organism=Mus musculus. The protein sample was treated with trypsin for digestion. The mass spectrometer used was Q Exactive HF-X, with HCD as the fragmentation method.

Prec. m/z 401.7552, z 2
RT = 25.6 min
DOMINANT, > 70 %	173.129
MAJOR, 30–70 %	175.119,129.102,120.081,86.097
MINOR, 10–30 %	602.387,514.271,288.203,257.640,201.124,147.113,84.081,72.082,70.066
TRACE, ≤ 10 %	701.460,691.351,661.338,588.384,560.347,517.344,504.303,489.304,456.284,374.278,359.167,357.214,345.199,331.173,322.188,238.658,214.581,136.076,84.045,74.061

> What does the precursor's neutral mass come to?
The value is 801.496 Da, the product of (m/z − 1.00728) and 2.

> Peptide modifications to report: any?
Nope.

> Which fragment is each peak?
147.113 [y1] | 374.278 [y3] | 489.304 [y4] | 602.387 [y5] | 701.460 [y6] | 201.124 [b2] | 129.102 [y1-H2O] | 74.061 [a1] | 173.129 [a2] | 357.214 [LDK internal] | 456.284 [VLDK internal] | 72.082 [V immonium] | 84.081 [K-NH3 immonium] | 86.097 [L/I immonium]

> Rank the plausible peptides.
1. TVLDKVK [99%]

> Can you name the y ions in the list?
y1, y3, y4, y5 and y6.

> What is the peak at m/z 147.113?
m/z 147.113 is assigned as y1, that is, the last residue (K), charge 1+.

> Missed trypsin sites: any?
1, on the C-terminal side of K5.

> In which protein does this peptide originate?
Pyrroline-5-carboxylate reductase 1, mitochondrial (Pycr1, Q922W5), residues 285 to 291.